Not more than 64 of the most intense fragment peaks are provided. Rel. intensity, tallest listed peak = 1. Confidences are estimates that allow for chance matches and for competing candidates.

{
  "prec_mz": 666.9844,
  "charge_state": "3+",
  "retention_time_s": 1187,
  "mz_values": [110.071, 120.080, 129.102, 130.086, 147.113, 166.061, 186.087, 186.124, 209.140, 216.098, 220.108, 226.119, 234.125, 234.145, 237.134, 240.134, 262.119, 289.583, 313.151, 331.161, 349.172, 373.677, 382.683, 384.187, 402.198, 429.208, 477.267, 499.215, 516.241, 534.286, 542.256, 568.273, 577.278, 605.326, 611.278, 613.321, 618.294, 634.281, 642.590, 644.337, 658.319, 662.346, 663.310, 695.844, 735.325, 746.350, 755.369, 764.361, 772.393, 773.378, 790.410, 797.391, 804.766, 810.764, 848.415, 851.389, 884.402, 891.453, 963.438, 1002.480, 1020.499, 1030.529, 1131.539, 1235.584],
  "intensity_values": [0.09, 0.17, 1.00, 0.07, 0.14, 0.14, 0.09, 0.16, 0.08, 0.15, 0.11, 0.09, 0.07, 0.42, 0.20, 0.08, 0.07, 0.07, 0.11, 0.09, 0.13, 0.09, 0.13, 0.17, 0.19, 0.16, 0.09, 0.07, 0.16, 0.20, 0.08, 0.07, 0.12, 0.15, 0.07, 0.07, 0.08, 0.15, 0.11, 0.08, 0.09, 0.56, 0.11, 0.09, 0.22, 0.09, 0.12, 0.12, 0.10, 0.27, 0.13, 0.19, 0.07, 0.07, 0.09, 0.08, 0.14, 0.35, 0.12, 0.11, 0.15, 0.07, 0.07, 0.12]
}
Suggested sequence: SDKANFTSQETQGAGKN[+0.9840]SK (confident)
Modified residues: deamidation on N17; Elemental formula: C81H131N25O34; Error: +1.2 ppm; Intensity explained: 69%; Cleavages seen: 16 of 18; Protein match: Breast carcinoma-amplified sequence 1 (BCAS1, O75363); Residues: 323-341; Stretches of unproven order: S1-K3
Peak annotations: y1-H2O (129.102), y7 (662.346), y2 (234.145), y9 (891.453), y8-NH3 (773.378), y5 (534.286), b4 (402.198), b4-H2O (384.187), F immonium (120.080), b5 (516.241), GK internal (186.124), DKAN internal (429.208), y6 (605.326), y10 (1020.499), SQ internal (216.098), y1 (147.113), y3 (349.172), b7++ (382.683), y8 (790.410), b7 (764.361), y12 (1235.584), y10-H2O (1002.480), b3-H2O (313.151), b6 (663.310), y8-H2O (772.393), b7-H2O (746.350), AN internal (186.087), b7-H2O++ (373.677), b3 (331.161), y4 (477.267), y12++ (618.294), b8 (851.389), y7-H2O (644.337), NF-CO internal (234.125), y1-NH3 (130.086), b5-NH3 (499.215), NF internal (262.119)

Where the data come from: Species sampled: Homo sapiens. Recorded for this sample: clinical group: histologically normal; time: adult; material: frontal cortex; extract: basic reversed-phase peptide fractionation; method: basic reversed-phase fractionation, LTQ Orbitrap Elite; fraction: 04. Proteolytic enzyme: trypsin. Fragmentation method: HCD.